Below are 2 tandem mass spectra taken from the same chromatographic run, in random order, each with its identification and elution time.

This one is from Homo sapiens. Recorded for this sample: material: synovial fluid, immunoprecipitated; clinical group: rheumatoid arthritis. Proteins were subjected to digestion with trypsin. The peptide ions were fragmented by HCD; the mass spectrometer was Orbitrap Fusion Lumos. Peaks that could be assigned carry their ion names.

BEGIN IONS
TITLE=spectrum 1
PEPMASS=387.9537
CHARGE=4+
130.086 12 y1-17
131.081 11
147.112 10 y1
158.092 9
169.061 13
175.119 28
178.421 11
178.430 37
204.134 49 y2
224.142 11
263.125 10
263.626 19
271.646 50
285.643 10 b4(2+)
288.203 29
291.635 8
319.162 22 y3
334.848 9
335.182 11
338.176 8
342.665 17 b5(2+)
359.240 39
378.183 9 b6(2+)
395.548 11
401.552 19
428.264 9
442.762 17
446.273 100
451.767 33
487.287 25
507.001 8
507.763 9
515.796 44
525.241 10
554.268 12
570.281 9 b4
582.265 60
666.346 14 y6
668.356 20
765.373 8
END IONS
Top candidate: FREHNAKFSLDGK
Reliability: almost certain
Not ruled out: none close
Retention time: 24.7 min

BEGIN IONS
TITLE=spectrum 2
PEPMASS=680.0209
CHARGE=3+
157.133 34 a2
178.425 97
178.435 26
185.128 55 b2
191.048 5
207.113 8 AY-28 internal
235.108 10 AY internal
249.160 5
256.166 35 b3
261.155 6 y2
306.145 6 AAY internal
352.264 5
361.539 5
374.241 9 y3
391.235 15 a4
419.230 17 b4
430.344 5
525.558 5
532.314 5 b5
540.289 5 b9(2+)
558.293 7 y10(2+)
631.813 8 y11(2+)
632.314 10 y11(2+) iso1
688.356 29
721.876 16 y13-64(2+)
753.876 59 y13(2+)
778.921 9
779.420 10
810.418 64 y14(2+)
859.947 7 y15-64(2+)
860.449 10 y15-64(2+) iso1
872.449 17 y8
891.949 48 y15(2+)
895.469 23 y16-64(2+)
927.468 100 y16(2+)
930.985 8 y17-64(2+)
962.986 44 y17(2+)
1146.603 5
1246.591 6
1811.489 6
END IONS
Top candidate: LAAYLMLM[Oxidation]RSPSQADINK
Reliability: highly likely
Not ruled out: LAAYLM[Oxidation]LMRSPSQADINK, less likely
Retention time: 56.5 min